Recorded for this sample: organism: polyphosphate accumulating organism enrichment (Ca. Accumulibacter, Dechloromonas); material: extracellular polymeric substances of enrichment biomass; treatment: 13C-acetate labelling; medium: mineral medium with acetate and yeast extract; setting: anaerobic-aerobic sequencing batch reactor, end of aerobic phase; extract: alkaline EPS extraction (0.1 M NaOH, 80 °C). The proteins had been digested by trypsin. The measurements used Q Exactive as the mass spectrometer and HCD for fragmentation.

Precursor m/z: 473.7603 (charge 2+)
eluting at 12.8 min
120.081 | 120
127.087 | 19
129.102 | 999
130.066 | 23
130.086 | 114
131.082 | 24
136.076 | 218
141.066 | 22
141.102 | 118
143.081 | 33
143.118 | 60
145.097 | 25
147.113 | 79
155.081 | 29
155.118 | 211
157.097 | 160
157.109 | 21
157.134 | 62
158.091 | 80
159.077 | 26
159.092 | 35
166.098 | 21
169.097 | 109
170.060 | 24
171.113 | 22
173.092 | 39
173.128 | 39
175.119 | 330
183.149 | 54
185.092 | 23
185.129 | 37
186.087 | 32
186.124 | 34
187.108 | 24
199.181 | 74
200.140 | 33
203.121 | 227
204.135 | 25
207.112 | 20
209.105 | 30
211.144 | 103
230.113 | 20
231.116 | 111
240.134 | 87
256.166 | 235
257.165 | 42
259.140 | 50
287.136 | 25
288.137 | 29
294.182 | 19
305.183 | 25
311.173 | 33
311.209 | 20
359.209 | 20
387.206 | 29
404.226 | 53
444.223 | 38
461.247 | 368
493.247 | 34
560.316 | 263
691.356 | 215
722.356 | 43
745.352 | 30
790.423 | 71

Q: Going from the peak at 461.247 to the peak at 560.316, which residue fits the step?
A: Observed difference: 99.069. Matching residue: valine (V). Residue mass: 99.068.

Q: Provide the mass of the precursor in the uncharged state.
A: First m/z − 1.00728, then × 2: 945.506 Da.

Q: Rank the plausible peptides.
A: GVVMVGGATR
Posterior probability: 99%
Other contenders: none close

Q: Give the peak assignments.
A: 129.102 -> a2 | 145.097 -> int AT-28 | 155.081 -> int AT-18 | 157.097 -> b2 | 157.109 -> y1-18 | 158.091 -> y1-17 | 173.092 -> int AT | 175.119 -> y1 | 186.087 -> int GGA | 203.121 -> int VM-28 | 230.113 -> int GAT | 231.116 -> int VM | 256.166 -> b3 | 259.140 -> y2-17 | 287.136 -> int GGAT | 288.137 -> int MVG | 359.209 -> a4 | 387.206 -> b4 | 404.226 -> y4 | 444.223 -> y5-17 | 461.247 -> y5 | 560.316 -> y6 | 691.356 -> y7 | 790.423 -> y8